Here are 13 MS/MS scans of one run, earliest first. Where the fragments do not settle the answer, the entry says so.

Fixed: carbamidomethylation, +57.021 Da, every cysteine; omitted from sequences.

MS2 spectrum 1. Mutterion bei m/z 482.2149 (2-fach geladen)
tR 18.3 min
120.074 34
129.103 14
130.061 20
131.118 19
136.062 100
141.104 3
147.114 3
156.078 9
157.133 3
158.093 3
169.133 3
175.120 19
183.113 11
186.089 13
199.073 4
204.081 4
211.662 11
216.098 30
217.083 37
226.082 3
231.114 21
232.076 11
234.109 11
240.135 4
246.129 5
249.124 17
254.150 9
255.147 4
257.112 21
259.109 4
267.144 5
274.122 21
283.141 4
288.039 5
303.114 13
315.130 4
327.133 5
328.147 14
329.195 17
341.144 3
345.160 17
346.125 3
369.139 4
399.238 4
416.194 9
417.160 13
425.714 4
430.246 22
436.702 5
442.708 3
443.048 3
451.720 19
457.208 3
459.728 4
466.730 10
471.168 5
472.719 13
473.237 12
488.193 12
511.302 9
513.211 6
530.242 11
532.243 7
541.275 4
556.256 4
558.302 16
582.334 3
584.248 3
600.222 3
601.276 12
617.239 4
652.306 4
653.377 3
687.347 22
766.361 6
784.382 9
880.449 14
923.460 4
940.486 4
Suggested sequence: ICAANAENT
ID confidence: confident
Other candidates: none
Precursor mass error: +2.6 ppm | Bonds covered: 6 of 8 | Order taken from the database: I1-C2, N8-T9
Peak assignments: 217.083 y2-NH3 | 216.098 y2-H2O | 274.122 b2 | 345.160 b3 | 303.114 internal CAA | 417.160 y4-NH3 | 601.276 b6 | 234.109 y2 | 530.242 b5 | 416.194 b4 | 513.211 b5-NH3 | 246.129 a2 | 315.130 internal NAE | 584.248 b6-NH3 | 346.125 y3-NH3

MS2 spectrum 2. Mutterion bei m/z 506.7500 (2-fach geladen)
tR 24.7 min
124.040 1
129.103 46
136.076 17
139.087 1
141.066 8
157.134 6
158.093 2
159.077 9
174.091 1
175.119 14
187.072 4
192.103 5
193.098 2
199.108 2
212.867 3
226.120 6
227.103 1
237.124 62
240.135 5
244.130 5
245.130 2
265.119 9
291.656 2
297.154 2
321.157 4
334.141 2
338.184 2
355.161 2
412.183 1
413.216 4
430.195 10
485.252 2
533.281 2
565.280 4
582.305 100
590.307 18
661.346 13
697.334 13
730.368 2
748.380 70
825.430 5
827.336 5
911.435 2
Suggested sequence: TYSAGMQVR
ID confidence: confident
Other candidates: none
Precursor mass error: +4.6 ppm | Bonds covered: 6 of 8 | Order taken from the database: M6-V8
Peak assignments: 748.380 y7 | 237.124 a2 | 590.307 y5 | 136.076 imm(Y) | 175.119 y1 | 661.346 y6 | 159.077 internal SA | 265.119 b2 | 141.066 internal SA-H2O | 158.093 y1-NH3 | 533.281 y4 | 334.141 b3-H2O | 911.435 y8 | 730.368 y7-H2O
Further peaks fit a co-eluting peptide: GEKDPFYR/2 at m/z 506.25, with 187.072 b2 | 338.184 y2 | 430.195 b4 | 485.252 y3 | 582.305 y4 | 697.334 y5 | 825.430 y6

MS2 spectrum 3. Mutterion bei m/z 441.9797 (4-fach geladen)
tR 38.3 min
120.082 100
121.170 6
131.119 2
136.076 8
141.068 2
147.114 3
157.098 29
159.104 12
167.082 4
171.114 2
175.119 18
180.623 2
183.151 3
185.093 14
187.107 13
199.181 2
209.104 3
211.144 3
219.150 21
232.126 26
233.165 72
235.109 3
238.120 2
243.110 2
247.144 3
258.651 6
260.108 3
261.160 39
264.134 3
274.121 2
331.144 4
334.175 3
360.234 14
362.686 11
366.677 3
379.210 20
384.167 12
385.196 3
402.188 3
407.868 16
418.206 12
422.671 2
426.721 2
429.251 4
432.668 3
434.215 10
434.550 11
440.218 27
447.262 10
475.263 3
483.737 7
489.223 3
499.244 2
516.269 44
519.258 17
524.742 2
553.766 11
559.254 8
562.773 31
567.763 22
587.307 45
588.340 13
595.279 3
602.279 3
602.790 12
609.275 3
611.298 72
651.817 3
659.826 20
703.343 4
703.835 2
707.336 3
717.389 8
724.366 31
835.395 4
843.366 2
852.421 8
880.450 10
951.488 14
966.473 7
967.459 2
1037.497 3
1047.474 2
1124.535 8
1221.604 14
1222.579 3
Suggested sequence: LFVSPPSANQHAHFGR
ID confidence: confident
Other candidates: none
Precursor mass error: +2.3 ppm | Bonds covered: 13 of 15 | Order taken from the database: L1-F2, F14-G15
Peak assignments: 120.082 imm(F) | 233.165 a2 | 611.298 y11²⁺ | 587.307 y5 | 516.269 y4 | 261.160 b2 | 724.366 y6 | 562.773 y10²⁺ | 157.098 internal SP-CO | 440.218 y12³⁺ | 219.150 internal FV-CO | 659.826 y12²⁺ | 379.210 y3 | 175.119 y1 | 519.258 y9²⁺ | 407.868 y11³⁺ | 185.093 internal SP | 1221.604 y11 | 187.107 internal VS | 602.790 y11-NH3²⁺ | 418.206 y7-NH3²⁺ | 553.766 y10-H2O²⁺ | 362.686 y6²⁺ | 447.262 b4 | 1124.535 y10 | 852.421 y7 | 483.737 y8²⁺ | 966.473 y8 | 835.395 y7-NH3 | 703.343 y13²⁺ | 429.251 b4-H2O | 167.082 internal SP-H2O | 334.175 internal FVS | 247.144 internal FV | 1037.497 y9 | 209.104 internal HA | 707.336 y6-NH3 | 499.244 y4-NH3 | 426.721 y7²⁺ | 243.110 internal NQ

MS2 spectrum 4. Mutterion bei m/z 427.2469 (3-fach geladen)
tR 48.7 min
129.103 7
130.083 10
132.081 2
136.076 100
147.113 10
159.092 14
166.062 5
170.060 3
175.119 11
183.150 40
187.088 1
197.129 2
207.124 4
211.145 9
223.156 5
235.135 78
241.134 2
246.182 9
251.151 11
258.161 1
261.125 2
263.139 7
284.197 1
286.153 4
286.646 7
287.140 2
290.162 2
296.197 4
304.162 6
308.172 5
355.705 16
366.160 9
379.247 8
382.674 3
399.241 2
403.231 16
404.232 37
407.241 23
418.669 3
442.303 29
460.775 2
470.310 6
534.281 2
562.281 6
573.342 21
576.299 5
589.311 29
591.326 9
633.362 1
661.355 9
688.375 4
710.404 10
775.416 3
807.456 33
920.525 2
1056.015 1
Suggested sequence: VYPLPHMPVVK
ID confidence: confident
Other candidates: none
Precursor mass error: +2.4 ppm | Bonds covered: 8 of 10 | Order taken from the database: V1-Y2, P8-V9
Peak assignments: 136.076 imm(Y) | 183.150 internal PL-CO | 404.232 y7²⁺ | 807.456 y7 | 442.303 y4 | 573.342 y5 | 355.705 y6²⁺ | 147.113 y1 | 710.404 y6 | 246.182 y2 | 211.145 internal PL | 661.355 internal PHMPVV | 366.160 internal PHM | 263.139 b2 | 129.103 y1-H2O | 562.281 internal PHMPV | 576.299 internal PLPHM | 296.197 internal PVV | 261.125 internal YP | 197.129 internal PV | 460.775 y8²⁺

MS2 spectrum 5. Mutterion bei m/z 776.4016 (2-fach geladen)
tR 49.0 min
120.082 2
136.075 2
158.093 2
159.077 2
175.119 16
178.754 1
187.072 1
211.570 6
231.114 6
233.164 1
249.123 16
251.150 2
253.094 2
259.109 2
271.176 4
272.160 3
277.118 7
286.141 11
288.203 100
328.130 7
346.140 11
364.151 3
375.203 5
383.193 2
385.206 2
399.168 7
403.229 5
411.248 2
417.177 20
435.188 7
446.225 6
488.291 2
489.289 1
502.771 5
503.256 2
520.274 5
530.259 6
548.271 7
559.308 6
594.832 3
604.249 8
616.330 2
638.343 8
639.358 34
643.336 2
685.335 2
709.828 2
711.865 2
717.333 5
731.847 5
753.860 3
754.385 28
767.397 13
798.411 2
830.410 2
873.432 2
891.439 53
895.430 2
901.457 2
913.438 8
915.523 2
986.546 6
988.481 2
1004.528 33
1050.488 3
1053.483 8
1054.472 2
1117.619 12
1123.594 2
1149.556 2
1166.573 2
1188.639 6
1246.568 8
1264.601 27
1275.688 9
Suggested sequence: EFSALLHDHVDLR
ID confidence: confident
Other candidates: none
Precursor mass error: +2.9 ppm | Bonds covered: 12 of 12 | Order taken from the database: none
Peak assignments: 288.203 y2 | 891.439 y7 | 639.358 y5 | 1004.528 y8 | 754.385 y6 | 1264.601 b11 | 417.177 b4-H2O | 175.119 y1 | 249.123 a2 | 767.397 precursor-H2O²⁺ | 1117.619 y9 | 346.140 b3-H2O | 1275.688 y11 | 638.343 y11²⁺ | 1246.568 b11-H2O | 913.438 b8 | 435.188 b4 | 277.118 b2 | 548.271 b5 | 1188.639 y10 | 446.225 y7²⁺ | 559.308 y9²⁺ | 530.259 b5-H2O | 520.274 a5 | 502.771 y8²⁺ | 403.229 y3 | 271.176 y2-NH3 | 364.151 b3 | 1050.488 b9 | 594.832 y10²⁺ | 272.160 internal SAL | 159.077 internal SA | 873.432 y7-H2O | 798.411 b7 | 253.094 internal HD | 259.109 b2-H2O | 711.865 y12²⁺ | 1149.556 b10 | 643.336 b6-H2O | 895.430 b8-H2O | 158.093 y1-NH3 | 120.082 imm(F) | 251.150 internal LH
Further peaks fit a co-eluting peptide: DAVVLGGSTDNEFVK/2 at m/z 775.89, with 187.072 b2 | 286.141 b3 | 385.206 b4 | 1053.483 y10 | 1166.573 y11

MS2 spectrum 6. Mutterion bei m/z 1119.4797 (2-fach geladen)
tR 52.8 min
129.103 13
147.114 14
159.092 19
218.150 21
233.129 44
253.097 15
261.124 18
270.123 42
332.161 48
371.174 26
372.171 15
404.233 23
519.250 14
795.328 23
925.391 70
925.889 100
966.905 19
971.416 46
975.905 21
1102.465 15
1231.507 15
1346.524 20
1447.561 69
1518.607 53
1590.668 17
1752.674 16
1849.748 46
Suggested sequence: WTTPYAATDEMHDEADWAK
ID confidence: confident
Other candidates: none
Precursor mass error: +3.4 ppm | Bonds covered: 13 of 18 | Order taken from the database: W1-T2, P4-Y5, H12-A15
Peak assignments: 925.889 y16²⁺+i | 925.391 y16²⁺ | 1447.561 y12 | 1518.607 y13 | 332.161 internal PYA | 971.416 y8 | 1849.748 y16 | 233.129 internal PY-CO | 270.123 b2-H2O | 371.174 b3-H2O | 404.233 y3 | 795.328 y14²⁺ | 975.905 y17²⁺ | 218.150 y2 | 1346.524 y11 | 159.092 imm(W) | 966.905 y17-H2O²⁺ | 261.124 internal PY | 1102.465 y9 | 1231.507 y10 | 147.114 y1 | 519.250 y4 | 129.103 y1-H2O

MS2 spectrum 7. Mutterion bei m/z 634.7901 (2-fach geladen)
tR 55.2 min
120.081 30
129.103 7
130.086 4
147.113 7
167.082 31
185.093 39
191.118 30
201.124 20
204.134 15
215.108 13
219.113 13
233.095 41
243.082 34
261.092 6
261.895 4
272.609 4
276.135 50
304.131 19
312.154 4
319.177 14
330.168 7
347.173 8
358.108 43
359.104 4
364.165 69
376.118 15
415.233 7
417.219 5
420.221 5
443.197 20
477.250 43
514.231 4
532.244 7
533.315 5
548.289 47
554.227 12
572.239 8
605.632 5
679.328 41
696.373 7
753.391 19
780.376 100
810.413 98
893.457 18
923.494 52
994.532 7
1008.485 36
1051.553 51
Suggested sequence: EMDITMALCGK
ID confidence: confident
Other candidates: none
Precursor mass error: +3.6 ppm | Bonds covered: 9 of 10 | Order taken from the database: E1-M2
Peak assignments: 780.376 y7 | 364.165 y3 | 548.289 y5 | 358.108 b3-H2O | 477.250 y4 | 233.095 a2 | 679.328 y6 | 1008.485 y9 | 243.082 b2-H2O | 304.131 internal TMA | 893.457 y8 | 376.118 b3 | 204.134 y2 | 572.239 b5-H2O | 129.103 y1-H2O | 147.113 y1 | 330.168 internal DIT | 261.092 b2 | 417.219 internal ITMA | 312.154 internal DIT-H2O | 130.086 y1-NH3
Further peaks fit a co-eluting peptide: AFGALGGYITGSR/2 at m/z 635.33, with 219.113 b2 | 276.135 b3 | 347.173 b4 | 420.221 y4 | 696.373 y6 | 753.391 y7 | 810.413 y8 | 923.494 y9 | 994.532 y10 | 1051.553 y11

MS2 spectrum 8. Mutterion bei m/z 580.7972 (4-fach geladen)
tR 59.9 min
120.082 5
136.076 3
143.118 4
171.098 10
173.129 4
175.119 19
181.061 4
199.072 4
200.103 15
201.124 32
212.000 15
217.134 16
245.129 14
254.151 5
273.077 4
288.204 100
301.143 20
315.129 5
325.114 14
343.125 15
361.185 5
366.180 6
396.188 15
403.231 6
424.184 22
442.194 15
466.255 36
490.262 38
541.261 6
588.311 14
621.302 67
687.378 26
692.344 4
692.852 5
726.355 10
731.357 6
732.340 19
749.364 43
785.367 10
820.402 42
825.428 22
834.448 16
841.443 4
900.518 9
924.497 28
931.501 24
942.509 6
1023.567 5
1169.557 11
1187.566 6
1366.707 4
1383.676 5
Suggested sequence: ESGSVVVAHYTGLTVAQMSDLR
ID confidence: fairly confident
Other candidates: none
Precursor mass error: +2.9 ppm | Bonds covered: 8 of 21 | Order taken from the database: E1-G12, L13-V15
Peak assignments: 288.204 y2 | 621.302 y5 | 749.364 y6 | 820.402 y7 | 490.262 y4 | 201.124 internal TV | 732.340 y6-NH3 | 175.119 y1 | 442.194 b5-H2O | 343.125 b4-H2O | 200.103 internal AQ | 1169.557 b12-H2O | 403.231 y3 | 731.357 y6-H2O | 541.261 b6-H2O | 366.180 y6-H2O²⁺ | 1187.566 b12 | 1383.676 b14-H2O | 692.852 b14-H2O²⁺+i | 199.072 b2-H2O | 173.129 internal TV-CO | 692.344 b14-H2O²⁺ | 136.076 imm(Y)
Further peaks fit a co-eluting peptide: DIPFVNIGER/2 at m/z 580.31, with 361.185 y3 | 588.311 y5 | 687.378 y6 | 834.448 y7 | 931.501 y8

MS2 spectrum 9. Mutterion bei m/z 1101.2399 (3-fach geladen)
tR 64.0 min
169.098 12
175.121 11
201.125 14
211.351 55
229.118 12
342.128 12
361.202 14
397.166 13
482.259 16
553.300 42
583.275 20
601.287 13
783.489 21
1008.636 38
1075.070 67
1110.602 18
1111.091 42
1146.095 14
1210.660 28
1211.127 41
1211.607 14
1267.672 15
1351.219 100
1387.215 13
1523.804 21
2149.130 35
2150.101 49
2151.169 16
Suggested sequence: VEETAAPAIEAAPVAEASAGEAEEPKPVLLWR
ID confidence: fairly confident
Other candidates: none
Precursor mass error: +3.1 ppm | Bonds covered: 10 of 31 | Order taken from the database: V1-E2, E3-A6, P7-E10, P13-A19, G20-E24, P25-K26, P27-L30
Peak assignments: 1351.219 y26²⁺ | 1075.070 y20²⁺ | 553.300 internal PAIEAA | 1008.636 y8 | 2149.130 y20 | 783.489 y6 | 1523.804 y13 | 583.275 b6-H2O | 1110.602 y21²⁺ | 482.259 internal PAIEA | 1146.095 y22²⁺ | 361.202 y2 | 201.125 a2 | 601.287 b6 | 229.118 b2 | 169.098 internal AP | 175.121 y1

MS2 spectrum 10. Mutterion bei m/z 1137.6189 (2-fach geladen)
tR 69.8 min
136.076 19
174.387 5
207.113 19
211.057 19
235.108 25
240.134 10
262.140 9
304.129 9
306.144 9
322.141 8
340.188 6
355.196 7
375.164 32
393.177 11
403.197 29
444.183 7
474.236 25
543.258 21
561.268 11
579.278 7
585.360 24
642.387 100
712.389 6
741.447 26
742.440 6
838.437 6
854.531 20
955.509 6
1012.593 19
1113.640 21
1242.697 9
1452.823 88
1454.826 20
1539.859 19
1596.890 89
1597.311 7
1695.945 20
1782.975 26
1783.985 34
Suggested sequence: AYASVSVGSPLETSALVGPLIDK
ID confidence: confident
Other candidates: none
Precursor mass error: +3.4 ppm | Bonds covered: 16 of 22 | Order taken from the database: A1-Y2, P10-L11, S14-A15, P19-I21, D22-K23
Peak assignments: 642.387 y6 | 1596.890 y16 | 1452.823 y14 | 1783.985 y18+i | 375.164 b4-H2O | 741.447 y7 | 1782.975 y18 | 235.108 b2 | 474.236 b5-H2O | 585.360 y5 | 1113.640 y11 | 854.531 y8 | 1695.945 y17 | 1012.593 y10 | 1539.859 y15 | 136.076 imm(Y) | 207.113 a2 | 561.268 b6-H2O | 393.177 b4 | 262.140 y2 | 306.144 b3 | 304.129 internal YAS-H2O | 1242.697 y12 | 322.141 internal YAS | 355.196 internal GSPL | 579.278 b6 | 340.188 internal PLE

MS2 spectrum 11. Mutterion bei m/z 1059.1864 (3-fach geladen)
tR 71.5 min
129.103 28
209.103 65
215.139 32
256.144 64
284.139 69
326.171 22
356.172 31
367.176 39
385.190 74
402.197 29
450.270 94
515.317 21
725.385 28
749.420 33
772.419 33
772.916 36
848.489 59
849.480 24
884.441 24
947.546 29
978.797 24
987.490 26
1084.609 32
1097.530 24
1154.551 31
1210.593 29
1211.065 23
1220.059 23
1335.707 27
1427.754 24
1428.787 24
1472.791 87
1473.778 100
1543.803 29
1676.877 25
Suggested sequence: ELPWTLQDGYGEQDAPQYHVVALDFGVK
ID confidence: fairly confident
Other candidates: none
Precursor mass error: +2.4 ppm | Bonds covered: 8 of 27 | Order taken from the database: E1-Q7, D8-D14, P16-Y18, A22-D24, F25-K28
Peak assignments: 450.270 y4 | 1472.791 y13 | 385.190 internal PWT | 848.489 y8 | 367.176 internal PWT-H2O | 772.916 y14²⁺+i | 772.419 y14²⁺ | 749.420 y7 | 215.139 a2 | 1084.609 y10 | 1154.551 y21²⁺ | 947.546 y9 | 129.103 y1-H2O

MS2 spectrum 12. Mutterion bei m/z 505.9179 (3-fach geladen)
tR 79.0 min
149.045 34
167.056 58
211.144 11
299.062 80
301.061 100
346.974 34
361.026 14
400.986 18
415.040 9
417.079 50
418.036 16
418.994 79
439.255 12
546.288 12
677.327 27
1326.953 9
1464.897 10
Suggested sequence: DDPLLDVAMELER
ID confidence: tentative
Other candidates: none
Peak assignments: 677.327 y5 | 546.288 y4

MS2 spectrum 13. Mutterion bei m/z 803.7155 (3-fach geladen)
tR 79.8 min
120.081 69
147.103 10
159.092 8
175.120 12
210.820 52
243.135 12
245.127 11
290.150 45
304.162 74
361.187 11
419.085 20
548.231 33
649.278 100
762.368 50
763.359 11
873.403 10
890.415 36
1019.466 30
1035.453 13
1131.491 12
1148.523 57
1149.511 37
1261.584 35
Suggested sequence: AAFAWEDPFLLEEQLTEDER
ID confidence: confident
Other candidates: none
Precursor mass error: +3.1 ppm | Bonds covered: 11 of 19 | Order taken from the database: A1-F3, W5-F9, L11-E12, E17-D18
Peak assignments: 649.278 y5 | 304.162 y2 | 120.081 imm(F) | 1148.523 b10 | 762.368 y6 | 290.150 b3 | 890.415 y7 | 1261.584 y10 | 548.231 y4 | 1019.466 y8 | 1035.453 b9 | 243.135 internal LE | 1131.491 y9-NH3 | 175.120 y1 | 361.187 b4 | 245.127 internal PF | 873.403 y7-NH3 | 159.092 imm(W)

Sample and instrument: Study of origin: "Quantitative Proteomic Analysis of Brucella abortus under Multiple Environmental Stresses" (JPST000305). The biological material was derived from Brucella abortus. Experimental condition: strain: 104-M; material: cells. The proteins had been digested by trypsin. The instrument used was Q Exactive.